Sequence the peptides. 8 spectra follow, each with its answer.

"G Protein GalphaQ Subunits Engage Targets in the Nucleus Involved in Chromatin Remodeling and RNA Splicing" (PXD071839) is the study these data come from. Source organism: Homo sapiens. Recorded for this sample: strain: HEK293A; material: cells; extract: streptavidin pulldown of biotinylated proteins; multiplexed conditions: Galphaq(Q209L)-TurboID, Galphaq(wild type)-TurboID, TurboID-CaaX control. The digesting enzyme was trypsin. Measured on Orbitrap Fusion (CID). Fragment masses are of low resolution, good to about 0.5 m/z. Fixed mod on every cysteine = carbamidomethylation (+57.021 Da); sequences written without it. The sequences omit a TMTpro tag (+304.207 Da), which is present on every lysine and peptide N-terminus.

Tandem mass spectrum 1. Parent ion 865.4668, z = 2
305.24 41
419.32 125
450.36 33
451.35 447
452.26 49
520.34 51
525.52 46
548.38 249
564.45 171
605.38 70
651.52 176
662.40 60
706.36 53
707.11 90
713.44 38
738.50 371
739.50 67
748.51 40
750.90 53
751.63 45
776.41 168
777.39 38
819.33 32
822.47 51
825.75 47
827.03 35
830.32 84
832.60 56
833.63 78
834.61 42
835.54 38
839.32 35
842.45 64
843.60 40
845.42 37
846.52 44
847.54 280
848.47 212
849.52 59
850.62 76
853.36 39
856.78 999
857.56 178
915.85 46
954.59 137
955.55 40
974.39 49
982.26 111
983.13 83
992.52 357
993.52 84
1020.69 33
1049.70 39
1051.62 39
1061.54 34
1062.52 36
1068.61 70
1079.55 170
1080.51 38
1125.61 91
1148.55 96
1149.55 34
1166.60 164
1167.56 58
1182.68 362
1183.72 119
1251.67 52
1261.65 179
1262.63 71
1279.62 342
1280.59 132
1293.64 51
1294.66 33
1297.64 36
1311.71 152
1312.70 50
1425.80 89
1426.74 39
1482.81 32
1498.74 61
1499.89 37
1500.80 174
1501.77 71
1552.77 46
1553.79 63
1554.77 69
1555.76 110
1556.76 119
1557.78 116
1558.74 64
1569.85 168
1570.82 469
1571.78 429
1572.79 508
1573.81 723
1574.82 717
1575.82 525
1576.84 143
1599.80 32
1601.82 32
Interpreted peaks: 856.78 parent-H2O^2+ | 451.35 y1 | 738.50 y4 | 1182.68 y9 | 992.52 b7 | 1279.62 b10 | 548.38 b2 | 1261.65 b10-H2O | 651.52 y3 | 564.45 y2 | 1079.55 b8 | 776.41 b5 | 1166.60 b9 | 1311.71 y10 | 954.59 y6 | 1280.59 b10 13C | 419.32 b1 | 1183.72 y9 13C | 1148.55 b9-H2O | 1125.61 y8 | 993.52 b7 13C | 850.62 y5-NH3 | 605.38 b3 | 1068.61 y7 | 739.50 y4 13C | 662.40 b4 | 1167.56 b9 13C | 1251.67 a10 | 1293.64 y10-H2O | 520.34 a2 | 1312.70 y10 13C | 452.26 y1 13C | 846.52 b6-NH3 | 955.55 y6 13C | 777.39 b5 13C | 1080.51 b8 13C | 845.42 b6-H2O | 1062.52 b8-NH3 | 1061.54 b8-H2O
Rank 1: NEGGNSESSLK
Assignment confidence: firm
Elemental formula: C59[13C]14H122N16[15N]4O27; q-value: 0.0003; Protein's organism: Homo sapiens; Precursor neutral mass: 1728.919 Da

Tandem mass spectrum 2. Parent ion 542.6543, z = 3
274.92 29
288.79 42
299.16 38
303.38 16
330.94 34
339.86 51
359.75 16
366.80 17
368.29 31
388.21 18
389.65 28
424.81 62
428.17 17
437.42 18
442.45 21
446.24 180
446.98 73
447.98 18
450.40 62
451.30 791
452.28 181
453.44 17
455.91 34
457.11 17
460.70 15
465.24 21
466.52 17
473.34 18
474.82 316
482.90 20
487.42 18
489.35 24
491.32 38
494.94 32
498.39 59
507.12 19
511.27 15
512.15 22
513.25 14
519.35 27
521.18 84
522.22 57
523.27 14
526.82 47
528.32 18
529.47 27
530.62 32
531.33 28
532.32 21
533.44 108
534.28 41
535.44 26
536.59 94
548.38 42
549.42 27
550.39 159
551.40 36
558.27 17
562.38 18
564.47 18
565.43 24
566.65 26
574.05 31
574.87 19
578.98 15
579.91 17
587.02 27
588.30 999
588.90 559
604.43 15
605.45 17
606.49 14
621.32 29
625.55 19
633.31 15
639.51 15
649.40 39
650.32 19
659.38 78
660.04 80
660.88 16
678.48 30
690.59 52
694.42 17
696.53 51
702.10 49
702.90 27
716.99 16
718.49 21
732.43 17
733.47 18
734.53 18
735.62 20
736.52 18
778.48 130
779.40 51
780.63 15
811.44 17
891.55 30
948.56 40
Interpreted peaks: 588.30 b8^2+ | 451.30 y1 | 474.82 b6^2+ | 452.28 y1 13C | 446.24 b5^2+ | 550.39 y2 or b2 | 778.48 b4 | 533.44 y2-NH3 or b2-NH3 | 536.59 parent-H2O^3+ | 779.40 b4 13C | 948.56 b6 | 649.40 b3 | 368.29 y4^2+ | 891.55 b5 | 678.48 y3 | 489.35 y6^2+ | 650.32 b3 13C
Rank 1: NMVELGQVK
Assignment confidence: firm
Elemental formula: C59[13C]14H126N14[15N]4O20S; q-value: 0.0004; Protein's organism: Homo sapiens; Precursor neutral mass: 1624.941 Da

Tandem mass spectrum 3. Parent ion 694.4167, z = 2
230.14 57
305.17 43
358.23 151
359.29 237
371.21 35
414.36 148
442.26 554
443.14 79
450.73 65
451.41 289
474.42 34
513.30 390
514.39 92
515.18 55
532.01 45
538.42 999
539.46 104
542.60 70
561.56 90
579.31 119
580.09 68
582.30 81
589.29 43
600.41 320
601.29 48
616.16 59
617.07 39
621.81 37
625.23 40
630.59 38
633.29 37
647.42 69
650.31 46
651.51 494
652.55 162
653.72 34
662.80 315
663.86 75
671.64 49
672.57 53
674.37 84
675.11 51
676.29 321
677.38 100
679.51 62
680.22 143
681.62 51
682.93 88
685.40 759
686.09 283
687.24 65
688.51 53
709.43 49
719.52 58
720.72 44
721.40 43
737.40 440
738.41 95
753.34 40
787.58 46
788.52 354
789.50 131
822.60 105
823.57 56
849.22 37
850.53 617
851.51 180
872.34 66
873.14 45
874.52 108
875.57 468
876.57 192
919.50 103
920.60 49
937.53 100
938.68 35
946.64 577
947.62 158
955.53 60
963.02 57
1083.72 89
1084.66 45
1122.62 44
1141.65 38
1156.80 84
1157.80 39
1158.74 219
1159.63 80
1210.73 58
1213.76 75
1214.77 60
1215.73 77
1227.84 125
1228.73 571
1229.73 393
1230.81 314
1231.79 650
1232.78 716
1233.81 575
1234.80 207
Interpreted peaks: 538.42 y2 | 685.40 parent-H2O^2+ | 850.53 b5 | 946.64 y6 | 442.26 b1 | 651.51 y3 | 875.57 y5 | 737.40 b4 | 513.30 b2 | 788.52 y4 | 600.41 b3 | 451.41 y1 | 876.57 y5 13C | 851.51 b5 13C | 652.55 y3 13C | 947.62 y6 13C | 414.36 a1 | 789.50 y4 13C | 539.46 y2 13C | 919.50 b6-H2O | 937.53 b6 | 738.41 b4 13C | 514.39 b2 13C | 582.30 b3-H2O | 443.14 b1 13C | 719.52 b4-H2O | 709.43 a4 | 920.60 b6-H2O 13C | 601.29 b3 13C | 938.68 b6 13C
Rank 1: HASHISK
Assignment confidence: firm
Elemental formula: C49[13C]14H104N14[15N]4O16; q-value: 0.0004; Protein's organism: Homo sapiens; Precursor neutral mass: 1386.819 Da

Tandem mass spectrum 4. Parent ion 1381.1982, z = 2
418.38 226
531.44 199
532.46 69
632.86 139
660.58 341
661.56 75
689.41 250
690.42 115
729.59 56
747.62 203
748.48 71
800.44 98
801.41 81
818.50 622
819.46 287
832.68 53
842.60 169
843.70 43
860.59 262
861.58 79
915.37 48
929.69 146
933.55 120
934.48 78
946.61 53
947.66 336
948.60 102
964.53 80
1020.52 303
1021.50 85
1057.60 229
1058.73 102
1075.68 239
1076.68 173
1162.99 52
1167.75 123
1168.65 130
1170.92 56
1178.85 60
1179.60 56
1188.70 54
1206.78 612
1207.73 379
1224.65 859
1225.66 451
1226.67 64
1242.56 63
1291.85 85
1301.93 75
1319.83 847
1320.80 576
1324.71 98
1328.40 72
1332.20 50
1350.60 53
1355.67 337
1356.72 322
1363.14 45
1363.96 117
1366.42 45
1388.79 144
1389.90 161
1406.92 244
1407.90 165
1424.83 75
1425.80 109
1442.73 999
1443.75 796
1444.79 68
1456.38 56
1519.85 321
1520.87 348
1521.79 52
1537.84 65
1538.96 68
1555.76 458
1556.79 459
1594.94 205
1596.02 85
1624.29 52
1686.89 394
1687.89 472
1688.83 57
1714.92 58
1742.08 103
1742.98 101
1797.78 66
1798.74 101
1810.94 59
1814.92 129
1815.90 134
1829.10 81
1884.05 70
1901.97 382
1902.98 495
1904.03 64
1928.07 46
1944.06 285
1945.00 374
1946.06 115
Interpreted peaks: 1442.73 y13 | 1224.65 y11 | 1319.83 b9 | 1443.75 y13 13C | 818.50 y7 | 1206.78 b8 | 1320.80 b9 13C | 1902.98 y17 13C | 1687.89 y15 13C | 1556.79 y14 13C | 1555.76 y14 | 1225.66 y11 13C | 1686.89 y15 | 1901.97 y17 | 1207.73 b8 13C | 1945.00 b15 13C | 1520.87 b11-NH3 | 660.58 b3 | 1355.67 y12 | 947.66 b6 | 1356.72 y12 13C | 1519.85 b11-H2O | 1020.52 y9 | 819.46 y7 13C | 1944.06 b15 | 860.59 b5 | 689.41 y6 | 1406.92 b10 | 1075.68 b7 | 1057.60 b7-H2O | 418.38 b1 | 1594.94 b12 | 747.62 b4 | 531.44 b2 | 1076.68 b7 13C | 842.60 b5-H2O | 1407.90 b10 13C | 1389.90 b10-NH3 | 929.69 b6-H2O | 1388.79 b10-H2O | 1815.90 y16 13C | 1814.92 y16 | 1167.75 y10 | 933.55 y8 | 690.42 y6 13C | 1742.08 b13 | 948.60 b6 13C | 1742.98 b13 13C | 800.44 y7-H2O | 1291.85 a9 | 1021.50 y9 13C | 1596.02 b12 13C | 1829.10 b14 | 861.58 b5 13C | 934.48 y8 13C | 1424.83 y13-H2O | 1301.93 b9-H2O | 661.56 b3 13C | 748.48 b4 13C | 1884.05 y17-H2O | 532.46 b2 13C | 1797.78 y16-NH3 | 1178.85 a8 | 1810.94 b14-H2O | 729.59 b4-H2O | 1188.70 b8-H2O | 832.68 a5 | 1521.79 b11-NH3 13C | 843.70 b5-H2O 13C
Rank 1: LIESLSQMLSMGFSDEGGWLTR
Assignment confidence: firm
Elemental formula: C115[13C]7H194N28[15N]2O38S2; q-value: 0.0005; Protein's organism: Homo sapiens; Precursor neutral mass: 2760.382 Da

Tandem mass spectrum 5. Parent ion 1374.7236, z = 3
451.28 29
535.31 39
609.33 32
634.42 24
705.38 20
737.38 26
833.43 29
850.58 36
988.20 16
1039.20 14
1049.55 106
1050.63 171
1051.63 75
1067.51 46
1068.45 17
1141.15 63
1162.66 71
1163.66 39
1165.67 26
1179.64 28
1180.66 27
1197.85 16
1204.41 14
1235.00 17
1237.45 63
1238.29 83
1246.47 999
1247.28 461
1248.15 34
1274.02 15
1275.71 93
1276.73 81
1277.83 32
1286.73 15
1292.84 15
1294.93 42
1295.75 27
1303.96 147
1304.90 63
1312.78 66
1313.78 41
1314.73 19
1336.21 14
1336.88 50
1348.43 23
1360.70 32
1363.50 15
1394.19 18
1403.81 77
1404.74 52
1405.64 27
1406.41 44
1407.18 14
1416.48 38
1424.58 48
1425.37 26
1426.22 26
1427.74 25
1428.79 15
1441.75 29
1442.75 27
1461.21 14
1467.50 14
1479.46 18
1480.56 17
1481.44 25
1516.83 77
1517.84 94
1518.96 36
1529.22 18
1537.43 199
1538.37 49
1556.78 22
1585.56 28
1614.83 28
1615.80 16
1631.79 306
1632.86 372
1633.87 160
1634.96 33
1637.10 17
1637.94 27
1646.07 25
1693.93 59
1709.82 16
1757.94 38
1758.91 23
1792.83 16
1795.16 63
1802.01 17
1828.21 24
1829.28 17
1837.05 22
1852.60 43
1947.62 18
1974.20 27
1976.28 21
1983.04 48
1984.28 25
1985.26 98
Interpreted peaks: 1246.47 y17^2+ | 1632.86 b12 13C | 1631.79 b12 | 1537.43 y22^2+ | 1050.63 y7 | 1303.96 y18^2+ | 1049.55 b7 | 1275.71 b9 | 1276.73 b9 13C | 1403.81 b10 | 1516.83 b11 | 1051.63 y7 13C | 1162.66 b8 | 1312.78 y9 | 1404.74 b10 13C | 1313.78 y9 13C | 535.31 b2 | 1163.66 b8 13C | 850.58 y5 | 609.33 y3 | 451.28 y1 | 833.43 b5 | 1614.83 b12-NH3 | 737.38 y4 | 1165.67 y8 | 1427.74 y10 | 634.42 b3 | 1348.43 b19^2+ | 1556.78 y11 | 705.38 b4 | 1615.80 b12-NH3 13C | 1428.79 y10 13C
Rank 1: DDVAQTDLLQIDPNFGSKEDFDSLLQSAK
Assignment confidence: firm
Elemental formula: C163[13C]21H292N38[15N]6O61; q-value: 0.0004; Protein's organism: Homo sapiens; Precursor neutral mass: 4121.149 Da

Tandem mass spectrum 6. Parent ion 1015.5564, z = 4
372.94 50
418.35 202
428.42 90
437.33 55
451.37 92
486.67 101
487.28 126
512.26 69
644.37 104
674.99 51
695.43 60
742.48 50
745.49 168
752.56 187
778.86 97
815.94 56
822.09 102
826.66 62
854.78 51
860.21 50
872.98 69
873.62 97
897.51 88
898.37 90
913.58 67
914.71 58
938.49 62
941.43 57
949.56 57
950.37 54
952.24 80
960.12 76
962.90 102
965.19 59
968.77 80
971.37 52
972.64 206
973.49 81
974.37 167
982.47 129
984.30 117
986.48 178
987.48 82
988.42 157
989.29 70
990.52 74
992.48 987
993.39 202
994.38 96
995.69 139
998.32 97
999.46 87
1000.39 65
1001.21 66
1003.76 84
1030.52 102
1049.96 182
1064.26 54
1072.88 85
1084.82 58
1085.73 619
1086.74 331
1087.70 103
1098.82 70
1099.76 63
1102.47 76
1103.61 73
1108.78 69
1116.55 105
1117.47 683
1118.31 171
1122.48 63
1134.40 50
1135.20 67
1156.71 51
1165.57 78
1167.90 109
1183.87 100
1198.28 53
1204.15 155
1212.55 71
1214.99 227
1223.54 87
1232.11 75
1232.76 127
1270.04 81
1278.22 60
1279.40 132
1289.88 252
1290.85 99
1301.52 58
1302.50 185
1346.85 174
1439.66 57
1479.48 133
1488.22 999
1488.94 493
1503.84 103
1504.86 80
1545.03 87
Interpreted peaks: 1488.22 y22^2+ | 992.48 y22^3+ | 1117.47 y15^2+ | 1085.73 b7 | 1086.74 b7 13C | 1289.88 y18^2+ | 1214.99 y28^3+ | 972.64 b6 | 418.35 b1 | 752.56 y11^2+ | 1049.96 b24^3+ | 745.49 b4 | 988.42 b22^3+ | 984.30 y6 | 1167.90 y16^2+ | 644.37 b3 | 1503.84 y11 | 822.09 y17^3+ | 962.90 b15^2+ | 873.62 b5 | 451.37 y1 | 973.49 b6 13C | 1504.86 y11 13C | 968.77 y12^2+ | 1232.11 y17^2+ | 1212.55 y8 | 913.58 y5 | 826.66 y4 | 695.43 y3
Rank 1: LPETQVLPGEIDETPLSKPGHDLASMEDK
Assignment confidence: firm
Elemental formula: C160[13C]21H295N37[15N]6O58S; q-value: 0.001; Protein's organism: Homo sapiens; Precursor neutral mass: 4058.196 Da

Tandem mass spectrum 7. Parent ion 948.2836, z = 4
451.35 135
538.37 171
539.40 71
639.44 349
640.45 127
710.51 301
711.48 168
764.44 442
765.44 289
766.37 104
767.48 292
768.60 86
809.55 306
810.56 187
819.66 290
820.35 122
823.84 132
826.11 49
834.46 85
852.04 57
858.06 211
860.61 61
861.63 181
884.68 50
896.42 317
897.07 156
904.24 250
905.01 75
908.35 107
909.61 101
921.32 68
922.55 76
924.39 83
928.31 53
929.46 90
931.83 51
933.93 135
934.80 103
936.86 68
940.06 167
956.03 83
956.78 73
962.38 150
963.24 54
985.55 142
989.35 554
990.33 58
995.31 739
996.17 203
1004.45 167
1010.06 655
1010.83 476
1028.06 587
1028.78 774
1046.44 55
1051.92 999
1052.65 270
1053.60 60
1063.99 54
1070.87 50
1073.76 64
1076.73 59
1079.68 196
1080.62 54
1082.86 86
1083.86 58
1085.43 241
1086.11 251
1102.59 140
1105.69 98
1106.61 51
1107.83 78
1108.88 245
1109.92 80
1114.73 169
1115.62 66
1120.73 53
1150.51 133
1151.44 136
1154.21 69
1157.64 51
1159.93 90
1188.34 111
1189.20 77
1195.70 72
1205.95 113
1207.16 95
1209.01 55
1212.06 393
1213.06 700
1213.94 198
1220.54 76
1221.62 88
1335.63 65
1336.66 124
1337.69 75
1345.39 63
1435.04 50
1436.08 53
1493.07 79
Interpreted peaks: 1010.06 y20^3+ | 764.44 b4 | 639.44 y3 | 809.55 y5 | 710.51 y4 | 810.56 y5 13C | 538.37 y2 | 711.48 y4 13C | 451.35 y1 | 640.45 y3 13C | 1220.54 b8 | 539.40 y2 13C | 1335.63 b9
Rank 1: QESDPEDDDVKKPALQSSVVATSK
Assignment confidence: firm
Elemental formula: C139[13C]28H277N33[15N]8O56; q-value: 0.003; Protein's organism: Homo sapiens; Precursor neutral mass: 3789.105 Da

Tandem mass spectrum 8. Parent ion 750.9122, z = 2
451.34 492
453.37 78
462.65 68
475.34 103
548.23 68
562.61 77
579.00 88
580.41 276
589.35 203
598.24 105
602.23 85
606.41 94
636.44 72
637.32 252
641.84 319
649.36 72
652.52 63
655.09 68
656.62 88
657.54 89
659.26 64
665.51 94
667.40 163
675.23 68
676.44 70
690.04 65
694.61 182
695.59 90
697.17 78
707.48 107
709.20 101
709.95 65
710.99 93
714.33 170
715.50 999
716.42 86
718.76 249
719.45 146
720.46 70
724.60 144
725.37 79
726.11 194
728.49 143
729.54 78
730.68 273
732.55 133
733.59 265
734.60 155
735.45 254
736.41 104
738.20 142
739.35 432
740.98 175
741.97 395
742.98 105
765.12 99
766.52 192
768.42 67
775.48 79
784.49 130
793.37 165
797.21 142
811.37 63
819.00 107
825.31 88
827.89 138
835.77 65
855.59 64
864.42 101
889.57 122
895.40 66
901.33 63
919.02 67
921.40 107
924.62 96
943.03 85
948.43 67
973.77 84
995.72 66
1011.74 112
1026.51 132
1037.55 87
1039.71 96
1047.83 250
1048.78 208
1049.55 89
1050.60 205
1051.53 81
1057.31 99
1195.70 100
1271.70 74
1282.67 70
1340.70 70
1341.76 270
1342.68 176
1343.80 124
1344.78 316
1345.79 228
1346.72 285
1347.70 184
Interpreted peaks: 451.34 y1 | 741.97 parent-H2O^2+ | 580.41 y2 | 735.45 b4 | 637.32 y3 | 1050.60 b7 | 766.52 y4 | 1026.51 y6 | 736.41 b4 13C | 475.34 b2 | 864.42 b5 | 606.41 b3 | 1051.53 b7 13C
Rank 1: GLMEEGEK
Assignment confidence: good
Elemental formula: C52[13C]14H111N11[15N]4O21S; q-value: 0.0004; Protein's organism: Homo sapiens; Precursor neutral mass: 1499.810 Da